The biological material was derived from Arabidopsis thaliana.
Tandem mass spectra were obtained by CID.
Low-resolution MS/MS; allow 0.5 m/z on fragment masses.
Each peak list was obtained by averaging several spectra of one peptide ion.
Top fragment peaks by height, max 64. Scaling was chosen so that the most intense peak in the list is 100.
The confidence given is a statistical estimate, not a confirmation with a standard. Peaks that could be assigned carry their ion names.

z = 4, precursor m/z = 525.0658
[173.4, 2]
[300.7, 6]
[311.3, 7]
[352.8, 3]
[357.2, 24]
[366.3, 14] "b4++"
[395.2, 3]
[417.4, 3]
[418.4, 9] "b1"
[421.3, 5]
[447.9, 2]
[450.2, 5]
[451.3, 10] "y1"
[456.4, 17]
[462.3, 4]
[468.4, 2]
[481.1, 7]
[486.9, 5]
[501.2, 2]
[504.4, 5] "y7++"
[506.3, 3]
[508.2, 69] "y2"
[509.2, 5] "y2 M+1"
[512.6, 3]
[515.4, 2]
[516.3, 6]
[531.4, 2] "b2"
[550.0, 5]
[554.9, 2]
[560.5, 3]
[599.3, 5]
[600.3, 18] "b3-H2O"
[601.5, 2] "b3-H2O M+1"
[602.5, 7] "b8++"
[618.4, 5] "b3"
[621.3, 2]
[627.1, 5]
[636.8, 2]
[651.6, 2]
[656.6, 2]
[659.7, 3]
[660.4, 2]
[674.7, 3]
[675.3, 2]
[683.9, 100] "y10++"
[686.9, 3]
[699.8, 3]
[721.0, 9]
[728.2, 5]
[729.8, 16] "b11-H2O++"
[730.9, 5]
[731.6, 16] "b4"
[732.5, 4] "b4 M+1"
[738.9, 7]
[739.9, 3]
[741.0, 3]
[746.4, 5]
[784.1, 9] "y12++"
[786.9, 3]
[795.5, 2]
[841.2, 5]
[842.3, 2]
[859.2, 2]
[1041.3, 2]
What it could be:
1. (itraq8)-LLSLPDFLDASIGK(itraq8) (99%)
Chemical formula: C83[13C]14H161N21[15N]2O27 | Calculated mass: 2096.2343 Da | Cleavages seen: 8 of 13 | Residues the ladder does not order: P5-F7, D9-I12